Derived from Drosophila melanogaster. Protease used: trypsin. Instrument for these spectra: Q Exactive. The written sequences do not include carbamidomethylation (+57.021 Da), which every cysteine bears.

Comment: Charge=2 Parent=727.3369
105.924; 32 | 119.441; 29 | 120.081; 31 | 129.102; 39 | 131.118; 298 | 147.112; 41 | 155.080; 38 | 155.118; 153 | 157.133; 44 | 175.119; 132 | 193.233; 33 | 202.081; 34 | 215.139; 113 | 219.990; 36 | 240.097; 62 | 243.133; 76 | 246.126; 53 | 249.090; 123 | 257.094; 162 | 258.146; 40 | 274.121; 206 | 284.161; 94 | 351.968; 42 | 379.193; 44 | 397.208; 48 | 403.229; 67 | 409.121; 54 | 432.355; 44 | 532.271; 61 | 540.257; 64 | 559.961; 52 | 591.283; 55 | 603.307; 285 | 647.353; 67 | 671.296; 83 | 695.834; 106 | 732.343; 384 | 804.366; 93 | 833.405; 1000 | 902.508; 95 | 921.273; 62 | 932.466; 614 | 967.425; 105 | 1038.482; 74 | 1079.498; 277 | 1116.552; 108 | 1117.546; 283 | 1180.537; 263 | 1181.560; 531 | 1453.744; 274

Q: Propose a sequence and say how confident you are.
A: LCTM(+15.99)VTEAEVER
Assignment confidence: 0.99

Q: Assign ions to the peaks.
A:
175.119: y(1)+
246.126: a(2)+
249.090: int(TM(+15.99))
274.121: b(2)+
403.229: y(3)+
409.121: int(CTM(+15.99))
532.271: y(4)+
540.257: y(9)++
603.307: y(5)+
732.343: y(6)+
833.405: y(7)+
932.466: y(8)+
1079.498: y(9)+
1116.552: y(10)-CH4SO+
1180.537: y(10)+